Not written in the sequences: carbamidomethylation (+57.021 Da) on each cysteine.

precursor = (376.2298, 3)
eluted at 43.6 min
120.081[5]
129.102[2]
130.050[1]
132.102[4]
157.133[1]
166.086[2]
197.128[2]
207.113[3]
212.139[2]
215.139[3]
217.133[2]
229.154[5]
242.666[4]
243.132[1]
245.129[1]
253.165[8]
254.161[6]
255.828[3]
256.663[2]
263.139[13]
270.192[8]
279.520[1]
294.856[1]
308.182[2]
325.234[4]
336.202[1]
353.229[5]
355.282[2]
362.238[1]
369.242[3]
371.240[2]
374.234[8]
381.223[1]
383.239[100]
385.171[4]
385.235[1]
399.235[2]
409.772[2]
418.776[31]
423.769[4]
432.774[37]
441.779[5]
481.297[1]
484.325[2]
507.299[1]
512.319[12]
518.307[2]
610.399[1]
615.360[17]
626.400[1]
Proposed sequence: LRLEPRVPF
Conf.: 0.98
Modified residues: none | Chemical formula: C53H87N15O12 | Calculated monoisotopic mass: 1125.6659 Da | Precursor error: +1.5 ppm | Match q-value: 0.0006 | Protein match: Protein PRRC2B (PRRC2B, Q5JSZ5) | Protein positions: 308-316 | Species: Homo sapiens
Peak labels:
* 120.081 = imm. F
* 166.086 = y1
* 197.128 = int(VP)
* 215.139 = int(LE-CO)
* 243.132 = int(LE)
* 245.129 = y2-H2O
* 253.165 = b2-NH3
* 254.161 = int(PR)
* 256.663 = b4 2+
* 263.139 = y2
* 270.192 = b2
* 308.182 = y5 2+
* 353.229 = int(PRV)
* 355.282 = a3
* 374.234 = b6-H2O 2+
* 381.223 = int(RLE-H2O)
* 383.239 = b6 2+
* 399.235 = int(RLE)
* 423.769 = b7-H2O 2+
* 432.774 = b7 2+
* 481.297 = b8 2+
* 484.325 = a4
* 507.299 = y8 2+
* 512.319 = b4
* 518.307 = y4
* 615.360 = y5

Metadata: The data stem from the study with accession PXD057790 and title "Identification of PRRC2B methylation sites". The analysed material came from Homo sapiens. Digestion was done with chymotrypsin. The spectra come from Q Exactive, and fragmentation was by HCD.